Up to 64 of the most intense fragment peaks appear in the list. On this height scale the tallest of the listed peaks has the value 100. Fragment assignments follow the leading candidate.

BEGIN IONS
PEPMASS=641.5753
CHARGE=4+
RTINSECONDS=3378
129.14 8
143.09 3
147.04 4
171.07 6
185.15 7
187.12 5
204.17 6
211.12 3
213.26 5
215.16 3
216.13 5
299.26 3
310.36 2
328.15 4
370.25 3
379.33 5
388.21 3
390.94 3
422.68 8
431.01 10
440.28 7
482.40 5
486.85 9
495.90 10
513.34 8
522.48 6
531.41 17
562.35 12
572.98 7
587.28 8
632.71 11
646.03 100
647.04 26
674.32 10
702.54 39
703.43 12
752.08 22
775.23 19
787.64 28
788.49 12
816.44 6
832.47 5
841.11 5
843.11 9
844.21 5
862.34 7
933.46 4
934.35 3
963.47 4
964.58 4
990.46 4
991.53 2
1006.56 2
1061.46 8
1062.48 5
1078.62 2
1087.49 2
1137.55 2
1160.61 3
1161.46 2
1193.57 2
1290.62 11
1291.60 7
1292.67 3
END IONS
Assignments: [(147.04, "y1 +K"), (204.17, "y2 +G"), (816.44, "y7"), (963.47, "y8 +F"), (482.40, "y8(2+)"), (1078.62, "y9 +D"), (1193.57, "y10 +D"), (1290.62, "y11 +P"), (646.03, "y11(2+)"), (431.01, "y11(3+)"), (702.54, "y12(2+) +L"), (752.08, "y13(2+) +V"), (587.28, "b5"), (674.32, "b6 +S"), (775.23, "b7 +T"), (388.21, "b7(2+)"), (862.34, "b8 +S"), (990.46, "b9 +Q"), (1061.46, "b10 +A"), (531.41, "b10(2+)"), (1160.61, "b11 +V"), (129.14, "y1-H2O"), (486.85, "b9-H2O(2+)"), (787.64, "y14(2+) or b21(3+)"), (991.53, "b9 isotope"), (1062.48, "b10 isotope"), (1161.46, "b11 isotope"), (1291.60, "y11 isotope")]
Best hit: SERDVSTSQAVLPDDFPRYPVGK
Probability correct: 99%
Mods: none
Molecular formula: C112H175N31O38
Theoretical neutral mass: 2562.2714 Da
Error: +0.3 ppm
Explained intensity: 62%
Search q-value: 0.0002
Protein match: Insulin-like growth factor 2 (Igf2, P09535)
Residues: 90-112
Taxon: Mus musculus
Precursor neutral mass: 2562.272 Da

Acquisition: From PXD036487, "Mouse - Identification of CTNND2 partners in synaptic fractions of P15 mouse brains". Origin (species): Mus musculus. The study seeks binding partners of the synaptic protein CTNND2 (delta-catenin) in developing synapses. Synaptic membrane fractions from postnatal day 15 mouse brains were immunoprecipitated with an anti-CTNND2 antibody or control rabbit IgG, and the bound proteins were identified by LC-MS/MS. Conditions of this sample: strain: Swiss; material: brain synaptic membrane fraction; time: postnatal day 15. The digestion used trypsin. Spectra from Orbitrap Fusion, fragmentation method HCD. MS2 resolution: low (0.5 m/z tolerance).